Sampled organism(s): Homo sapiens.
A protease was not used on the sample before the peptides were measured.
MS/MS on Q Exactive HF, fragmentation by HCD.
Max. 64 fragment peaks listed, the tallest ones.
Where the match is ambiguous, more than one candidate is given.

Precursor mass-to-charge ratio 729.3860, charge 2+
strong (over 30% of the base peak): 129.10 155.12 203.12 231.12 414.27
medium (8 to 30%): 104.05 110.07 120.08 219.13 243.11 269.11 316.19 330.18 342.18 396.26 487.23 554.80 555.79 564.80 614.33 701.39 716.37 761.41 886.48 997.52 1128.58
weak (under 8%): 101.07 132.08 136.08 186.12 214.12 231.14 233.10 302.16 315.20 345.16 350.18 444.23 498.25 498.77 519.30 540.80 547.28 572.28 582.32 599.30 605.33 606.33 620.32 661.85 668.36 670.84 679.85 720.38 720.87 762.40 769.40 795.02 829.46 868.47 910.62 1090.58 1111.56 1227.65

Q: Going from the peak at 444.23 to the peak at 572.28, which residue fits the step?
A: The gap equals 128.05 and corresponds to glutamine (Q), which has a residue mass of 128.06.

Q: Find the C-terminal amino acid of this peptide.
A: V, that is, valine.

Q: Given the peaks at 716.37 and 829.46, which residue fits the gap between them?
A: That is a gap of 113.09, so it matches leucine or isoleucine (L/I) (residue mass 113.08).

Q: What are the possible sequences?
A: VMVNQGLTKHMTV
Confidence in the match: 99%

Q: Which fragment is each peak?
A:
101.07,immonium Q
104.05,immonium M
110.07,immonium H
186.12,int(VN-CO)
203.12,a(2)
214.12,int(VN)
219.13,y(2)
231.12,b(2)
233.10,int(MT)
243.11,int(NQ)
269.11,int(HM)
330.18,b(3)
342.18,int(VNQ)
345.16,int(MVN)
350.18,y(3)
444.23,b(4)
487.23,y(4)
498.25,int(TKHM)
498.77,y(9)-H2O++
554.80,b(10)++
555.79,y(10)-H2O++
564.80,y(10)++
572.28,b(5)
605.33,y(11)-H2O++
614.33,y(11)++
620.32,b(11)++
661.85,b(12)-H2O++
670.84,b(12)++
679.85,y(12)++
716.37,y(6)
720.38,precursor-H2O++
720.87,precursor-NH3++
829.46,y(7)
868.47,y(8)-H2O
886.48,y(8)
997.52,y(9)-NH3
1090.58,b(10)-H2O
1111.56,y(10)-NH3
1128.58,y(10)
1227.65,y(11)

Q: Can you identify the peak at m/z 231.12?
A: m/z 231.12: b(2), the first 2 residues (VM), charge 1+.